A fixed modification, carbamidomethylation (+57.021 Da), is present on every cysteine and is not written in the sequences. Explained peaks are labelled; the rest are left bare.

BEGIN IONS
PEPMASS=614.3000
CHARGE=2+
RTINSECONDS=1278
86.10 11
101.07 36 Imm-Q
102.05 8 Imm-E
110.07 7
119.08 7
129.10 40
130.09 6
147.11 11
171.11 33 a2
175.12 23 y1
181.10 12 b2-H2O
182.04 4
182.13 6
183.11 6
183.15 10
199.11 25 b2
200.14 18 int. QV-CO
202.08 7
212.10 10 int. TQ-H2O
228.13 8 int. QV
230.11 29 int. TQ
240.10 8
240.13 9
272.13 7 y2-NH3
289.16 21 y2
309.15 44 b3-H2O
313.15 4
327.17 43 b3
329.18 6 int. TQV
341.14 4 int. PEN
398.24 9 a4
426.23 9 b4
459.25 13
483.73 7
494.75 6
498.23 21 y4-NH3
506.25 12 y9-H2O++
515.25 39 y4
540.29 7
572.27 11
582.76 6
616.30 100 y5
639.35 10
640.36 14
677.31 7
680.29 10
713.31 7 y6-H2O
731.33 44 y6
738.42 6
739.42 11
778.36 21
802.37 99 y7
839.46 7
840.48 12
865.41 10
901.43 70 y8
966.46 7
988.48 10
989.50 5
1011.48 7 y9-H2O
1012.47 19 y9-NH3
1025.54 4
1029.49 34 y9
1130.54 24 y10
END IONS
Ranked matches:
  PTQVADTPENR | 99%
Mods: none
Calculated monoisotopic mass: 1226.5891 Da
Precursor mass error: -3.0 ppm
Cleavages seen: 9 of 10
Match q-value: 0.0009
Organism: Mytilus edulis
Precursor neutral mass: 1226.585 Da

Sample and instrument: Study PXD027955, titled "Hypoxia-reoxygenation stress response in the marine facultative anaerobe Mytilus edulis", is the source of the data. Sample species: Mytilus edulis. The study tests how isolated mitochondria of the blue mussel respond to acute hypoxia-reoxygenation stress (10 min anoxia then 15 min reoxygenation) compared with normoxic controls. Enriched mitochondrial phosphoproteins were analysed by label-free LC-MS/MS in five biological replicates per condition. Conditions of this sample: material: digestive gland mitochondria; extract: phosphoprotein enrichment; treatment: hypoxia-reoxygenation (10 min anoxia, 15 min reoxygenation). Proteins were cut into peptides with trypsin. Data were collected on Q Exactive.